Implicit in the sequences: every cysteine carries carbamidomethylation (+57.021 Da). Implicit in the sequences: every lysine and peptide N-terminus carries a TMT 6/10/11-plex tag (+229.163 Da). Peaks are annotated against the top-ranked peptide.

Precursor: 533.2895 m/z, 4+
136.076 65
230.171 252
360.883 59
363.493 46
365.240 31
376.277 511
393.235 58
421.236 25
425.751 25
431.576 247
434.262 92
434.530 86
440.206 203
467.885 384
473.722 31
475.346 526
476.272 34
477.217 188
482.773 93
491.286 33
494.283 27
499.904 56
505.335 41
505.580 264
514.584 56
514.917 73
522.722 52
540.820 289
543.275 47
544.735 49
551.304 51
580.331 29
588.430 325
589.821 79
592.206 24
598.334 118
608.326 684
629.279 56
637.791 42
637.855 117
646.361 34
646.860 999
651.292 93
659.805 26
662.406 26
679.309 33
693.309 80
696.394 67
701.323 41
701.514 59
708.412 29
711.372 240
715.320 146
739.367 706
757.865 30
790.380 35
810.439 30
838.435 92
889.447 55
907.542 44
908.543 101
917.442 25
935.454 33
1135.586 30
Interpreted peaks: no assignments
Top candidate: unidentified

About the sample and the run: organism=Arabidopsis thaliana. The proteins were cleaved with trypsin. Which instrument and fragmentation? Orbitrap Fusion Lumos and HCD.